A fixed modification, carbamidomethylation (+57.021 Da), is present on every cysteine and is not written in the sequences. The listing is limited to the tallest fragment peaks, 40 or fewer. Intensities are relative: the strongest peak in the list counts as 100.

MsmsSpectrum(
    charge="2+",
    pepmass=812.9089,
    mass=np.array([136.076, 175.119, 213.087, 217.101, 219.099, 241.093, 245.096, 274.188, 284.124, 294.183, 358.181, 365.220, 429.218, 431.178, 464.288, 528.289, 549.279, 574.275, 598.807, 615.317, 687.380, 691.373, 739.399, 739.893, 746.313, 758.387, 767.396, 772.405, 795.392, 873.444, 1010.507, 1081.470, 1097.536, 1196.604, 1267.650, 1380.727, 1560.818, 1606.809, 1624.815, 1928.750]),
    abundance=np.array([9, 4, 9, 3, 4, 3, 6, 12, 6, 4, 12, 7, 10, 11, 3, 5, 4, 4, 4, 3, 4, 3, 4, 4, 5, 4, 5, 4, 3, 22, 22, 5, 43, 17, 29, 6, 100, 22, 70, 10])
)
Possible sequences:
  M[Oxidation]PIAVSHGEGQVEVR - 99%
Mass error: -0.4 ppm; Intensity explained: 57%; Bond coverage: 10 of 14; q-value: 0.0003; Measured neutral mass: 1623.803 Da; Order not fixed by the main ion series: G8-E9, G10-E13
Peak labels: 175.119 [y1]; 274.188 [y2]; 687.380 [y6]; 873.444 [y8]; 1010.507 [y9]; 1097.536 [y10]; 1196.604 [y11]; 598.807 [y11^2]; 1267.650 [y12]; 1380.727 [y13]; 739.399 [y14^2]; 245.096 [b2]; 358.181 [b3]; 429.218 [b4]; 528.289 [b5]; 615.317 [b6]; 294.183 [b3-CH4SO]; 365.220 [b4-CH4SO]; 464.288 [b5-CH4SO]; 217.101 [a2]; 1624.815 [prec]

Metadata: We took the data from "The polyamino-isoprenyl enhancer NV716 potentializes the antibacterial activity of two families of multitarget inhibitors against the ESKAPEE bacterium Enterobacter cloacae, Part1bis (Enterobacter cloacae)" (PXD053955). Derived from Enterobacter cloacae. Recorded for this sample: strain: ATCC 23355; material: cell lysate; extract: streptavidin enrichment of click-labelled proteins. The sample was digested using trypsin. Acquisition instrument: Q Exactive Plus. The peak lists were processed by MaxQuant, which moves fragments of known charge to their 1+ m/z.